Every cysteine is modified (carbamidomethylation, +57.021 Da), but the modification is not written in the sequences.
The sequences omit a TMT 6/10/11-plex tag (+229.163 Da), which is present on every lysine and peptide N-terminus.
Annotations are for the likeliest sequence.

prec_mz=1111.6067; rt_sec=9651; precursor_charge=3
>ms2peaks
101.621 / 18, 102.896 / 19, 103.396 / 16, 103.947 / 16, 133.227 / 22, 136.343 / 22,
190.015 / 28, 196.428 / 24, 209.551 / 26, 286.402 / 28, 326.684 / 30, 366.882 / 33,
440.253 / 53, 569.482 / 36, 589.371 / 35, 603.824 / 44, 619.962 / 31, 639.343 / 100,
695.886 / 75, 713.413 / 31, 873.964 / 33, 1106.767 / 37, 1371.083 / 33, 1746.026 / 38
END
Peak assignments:
b(4)	713.413
b(9)^2	603.824
b(10)^2 +A	639.343
b(11)^2 +L	695.886
b(14)^2 +IQD	873.964
Top candidate: QNIQGHLGEALIQDLINYCLSYIAK
Estimated probability: 0.60
Observed mass: 3331.798 Da

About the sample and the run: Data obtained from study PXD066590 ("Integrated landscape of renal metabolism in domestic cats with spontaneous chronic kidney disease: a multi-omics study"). Sample organism: Felis catus. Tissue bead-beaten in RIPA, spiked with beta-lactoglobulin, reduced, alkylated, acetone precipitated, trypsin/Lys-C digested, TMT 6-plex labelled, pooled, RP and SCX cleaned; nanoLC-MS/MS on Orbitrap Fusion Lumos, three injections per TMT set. Recorded for this sample: material: kidney medulla. Peptides were generated by digestion with trypsin. Analysis was carried out on Orbitrap Fusion Lumos.